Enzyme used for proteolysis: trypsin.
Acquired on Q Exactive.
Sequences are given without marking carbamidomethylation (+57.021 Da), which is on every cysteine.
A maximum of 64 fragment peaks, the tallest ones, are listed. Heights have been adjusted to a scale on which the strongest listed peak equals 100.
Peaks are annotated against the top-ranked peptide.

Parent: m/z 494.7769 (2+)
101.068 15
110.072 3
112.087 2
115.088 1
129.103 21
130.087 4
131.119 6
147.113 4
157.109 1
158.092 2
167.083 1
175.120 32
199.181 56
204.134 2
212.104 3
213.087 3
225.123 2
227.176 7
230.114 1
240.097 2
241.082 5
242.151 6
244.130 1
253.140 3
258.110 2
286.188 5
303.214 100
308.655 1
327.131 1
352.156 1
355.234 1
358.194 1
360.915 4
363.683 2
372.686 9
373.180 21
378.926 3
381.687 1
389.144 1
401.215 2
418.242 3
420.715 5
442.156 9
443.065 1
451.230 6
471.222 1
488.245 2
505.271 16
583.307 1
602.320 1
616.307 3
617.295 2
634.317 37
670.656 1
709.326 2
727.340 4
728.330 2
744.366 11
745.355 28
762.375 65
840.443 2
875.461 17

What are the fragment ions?
112.087 immonium R-NH3, 157.109 y1-H2O, 158.092 y1-NH3, 175.120 y1, 199.181 a2, 227.176 b2, 230.114 int QE-CO, 240.097 int QE-H2O, 242.151 int LQ, 244.130 int DK, 253.140 y4^2, 258.110 int QE, 286.188 y2-NH3, 303.214 y2, 308.655 y5-H2O^2, 355.234 b3, 372.686 y6-H2O^2, 373.180 y6-NH3^2, 381.687 y6^2, 401.215 y3-NH3, 418.242 y3, 488.245 y4-NH3, 505.271 y4, 616.307 y5-H2O, 617.295 y5-NH3, 634.317 y5, 744.366 y6-H2O, 745.355 y6-NH3, 762.375 y6, 875.461 y7

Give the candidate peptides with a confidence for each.
LLQESDKR 0.99

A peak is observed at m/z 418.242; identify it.
m/z 418.242 is labelled y3, which refers to the last 3 residues (DKR), charge 1+.

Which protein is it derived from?
4Fe-4S ferredoxin-type domain-containing protein (HMPREF9195_02062, A0AA87TFS3, Treponema medium), residues 288 to 295.